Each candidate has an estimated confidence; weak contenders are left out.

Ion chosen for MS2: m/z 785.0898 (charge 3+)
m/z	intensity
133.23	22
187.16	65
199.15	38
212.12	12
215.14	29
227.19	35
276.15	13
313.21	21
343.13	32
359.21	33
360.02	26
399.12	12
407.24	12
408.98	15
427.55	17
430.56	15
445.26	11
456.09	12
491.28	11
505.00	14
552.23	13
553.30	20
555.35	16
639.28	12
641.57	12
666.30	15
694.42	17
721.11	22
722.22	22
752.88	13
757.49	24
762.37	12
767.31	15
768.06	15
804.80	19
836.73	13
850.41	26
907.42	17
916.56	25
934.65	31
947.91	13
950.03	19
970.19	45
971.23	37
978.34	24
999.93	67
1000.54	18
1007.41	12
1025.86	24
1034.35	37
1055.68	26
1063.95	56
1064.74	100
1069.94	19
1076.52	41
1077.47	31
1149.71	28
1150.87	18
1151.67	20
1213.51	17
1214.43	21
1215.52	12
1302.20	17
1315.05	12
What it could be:
* LLESQEPAHAQPASPQNVLPVK: 90%
PTMs: none
Chemical formula: C104H169N29O33
Theoretical neutral mass: 2352.2438 Da
Intensity explained: 30%
Source protein: Ubiquitin-protein ligase E3B (UBE3B, Q7Z3V4)
Protein's organism: Homo sapiens
Neutral mass: 2352.248 Da
Stretches of unproven order: S4-E6, P7-A10, P12-A13, S14-N17, P20-K22
Ion assignments: {"199.15": "a2", "227.19": "b2", "343.13": "y3", "456.09": "y4", "491.28": "y9++", "552.23": "y16+++", "553.30": "b5-H2O", "555.35": "y5", "639.28": "y12++", "850.41": "b8-H2O", "999.93": "y19++", "1063.95": "y20++", "1076.52": "b10", "1077.47": "b10 isotope", "1149.71": "y11", "1150.87": "y11 isotope"}

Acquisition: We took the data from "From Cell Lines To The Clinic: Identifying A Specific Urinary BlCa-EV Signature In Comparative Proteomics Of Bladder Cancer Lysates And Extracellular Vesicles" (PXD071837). Species: Homo sapiens. The protease here was trypsin. Mass spectrometer: Orbitrap Eclipse. Fragmentation method: HCD. Expect fragment mass errors of up to 0.5 m/z.